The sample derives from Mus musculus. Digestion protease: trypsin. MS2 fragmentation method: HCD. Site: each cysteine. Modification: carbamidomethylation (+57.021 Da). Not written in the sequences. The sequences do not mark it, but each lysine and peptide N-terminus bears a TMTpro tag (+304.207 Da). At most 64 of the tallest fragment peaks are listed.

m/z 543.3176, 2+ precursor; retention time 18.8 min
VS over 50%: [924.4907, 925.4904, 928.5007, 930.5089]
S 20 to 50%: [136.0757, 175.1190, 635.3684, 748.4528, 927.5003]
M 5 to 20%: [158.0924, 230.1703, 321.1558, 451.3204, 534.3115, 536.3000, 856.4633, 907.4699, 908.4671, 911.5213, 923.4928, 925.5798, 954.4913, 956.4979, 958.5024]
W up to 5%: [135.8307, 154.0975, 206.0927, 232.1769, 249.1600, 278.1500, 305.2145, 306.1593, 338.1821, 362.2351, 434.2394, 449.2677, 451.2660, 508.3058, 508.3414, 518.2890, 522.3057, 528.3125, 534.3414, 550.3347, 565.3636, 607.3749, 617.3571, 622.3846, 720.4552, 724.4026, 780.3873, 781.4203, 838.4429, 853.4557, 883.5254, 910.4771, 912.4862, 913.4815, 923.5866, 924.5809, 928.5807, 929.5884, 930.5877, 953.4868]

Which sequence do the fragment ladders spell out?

The precursor ion at m/z 543.3176 carries charge 2+, so its neutral mass is 1084.621 Da.

y series (read from the C-terminus; start 19.018, water plus a proton):
y1 175.1190: +156.1012 = R
y2 338.1821: +163.0631 = Y
y3 451.2660: +113.0839 = L/I
y4 550.3347: +99.0687 = V
y6 724.4026: +174.0679 = a gap consistent with S + S
Remaining mass between the last y ion and MH+: 361.23 = G with the terminal +304.21

b series read N-terminus first; origin at a proton (1.007):
b1 362.2351: +361.2278 = G with the terminal +304.21
b2 449.2677: +87.0326 = S
b3 536.3000: +87.0323 = S
b4 635.3684: +99.0684 = V
b5 748.4528: +113.0844 = L/I
b6 911.5213: +163.0685 = Y
How far from the last b ion to MH+ minus water? 156.10 = R

The match is GSSVLYR (calculated mass 1084.620 Da). The steps do not tell L from I, so the letters chosen there are not shown by the ladders.

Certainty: near certain
Fragment ions:
- y1, 175.1190
- b5, 748.4528
- b4, 635.3684
- imm. Y, 136.0757
- y2-17, 321.1558
- b6, 911.5213
- b3, 536.3000
- precursor-18^2, 534.3115
- y1-17, 158.0924
- y3-17, 434.2394
- a4, 607.3749
- a6, 883.5254
- intact tag, 305.2145
- b4-18, 617.3571
- y2, 338.1821
- y6, 724.4026
- y3, 451.2660
- b2, 449.2677
- y4, 550.3347
- b3-18, 518.2890
- a5, 720.4552
- b1, 362.2351
- a3, 508.3058